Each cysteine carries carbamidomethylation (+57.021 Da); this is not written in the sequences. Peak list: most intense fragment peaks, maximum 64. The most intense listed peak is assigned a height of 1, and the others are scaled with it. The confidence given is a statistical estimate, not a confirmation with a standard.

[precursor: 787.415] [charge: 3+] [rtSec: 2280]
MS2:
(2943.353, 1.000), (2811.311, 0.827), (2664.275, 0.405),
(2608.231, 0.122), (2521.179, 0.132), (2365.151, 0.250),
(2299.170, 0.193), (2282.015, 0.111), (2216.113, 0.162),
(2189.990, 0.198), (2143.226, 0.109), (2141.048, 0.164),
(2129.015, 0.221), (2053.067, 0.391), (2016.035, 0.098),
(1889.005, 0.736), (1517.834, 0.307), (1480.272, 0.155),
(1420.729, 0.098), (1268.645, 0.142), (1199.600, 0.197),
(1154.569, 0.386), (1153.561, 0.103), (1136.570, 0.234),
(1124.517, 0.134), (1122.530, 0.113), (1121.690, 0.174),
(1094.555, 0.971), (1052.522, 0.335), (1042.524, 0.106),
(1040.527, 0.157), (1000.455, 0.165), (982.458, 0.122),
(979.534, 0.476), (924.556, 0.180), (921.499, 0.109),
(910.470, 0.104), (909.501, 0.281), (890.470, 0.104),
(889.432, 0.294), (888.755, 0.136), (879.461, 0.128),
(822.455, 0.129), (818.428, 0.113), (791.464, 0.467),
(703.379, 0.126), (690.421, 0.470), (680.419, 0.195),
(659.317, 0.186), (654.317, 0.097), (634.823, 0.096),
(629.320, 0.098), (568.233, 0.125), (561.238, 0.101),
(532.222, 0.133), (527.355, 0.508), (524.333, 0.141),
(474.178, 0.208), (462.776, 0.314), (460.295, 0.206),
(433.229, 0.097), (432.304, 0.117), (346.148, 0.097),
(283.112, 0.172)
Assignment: KAFITNFSMIIDGMTYPGIIK (prob. 0.90)
Elemental formula: C110H174N24O29S2
Source protein: Inter-alpha-trypsin inhibitor heavy chain H4 (ITIH4, Q14624)
Species: Homo sapiens
Measured neutral mass: 2359.223 Da
Residues the ladder does not order: K1-I4, T5-F7, G13-M14, P17-K21
Fragment assignments: 1094.555 [y_10], 527.355 [y_5], 979.534 [y_9], 690.421 [y_6], 791.464 [y_7], 909.501 [b_8], 1136.570 [b_10-NH3], 460.295 [b_4], 1040.527 [b_9], 822.455 [b_7], 1042.524 [b_19-NH3++], 1420.729 [b_13-H2O]

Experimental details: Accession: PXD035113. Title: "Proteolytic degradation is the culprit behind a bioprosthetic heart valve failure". Organism(s): Homo sapiens. The study asks which factors drive structural valve deterioration of bioprosthetic heart valves fixed with ethylene glycol diglycidyl ether (EGDE) instead of glutaraldehyde. Proteomes of EGDE-treated bioprosthetic valves explanted because of structural valve deterioration were compared with native aortic valves excised for calcific aortic valve disease. Leaflet tissue homogenised in T-PER with protease inhibitors, acetone precipitation, urea, DTT/iodoacetamide, trypsin digestion, C18 ZipTip desalting; nanoUHPLC C18 (Bruker Fifteen column), timsTOF Pro DDA-PASEF, positive mode. Digestion was done with trypsin.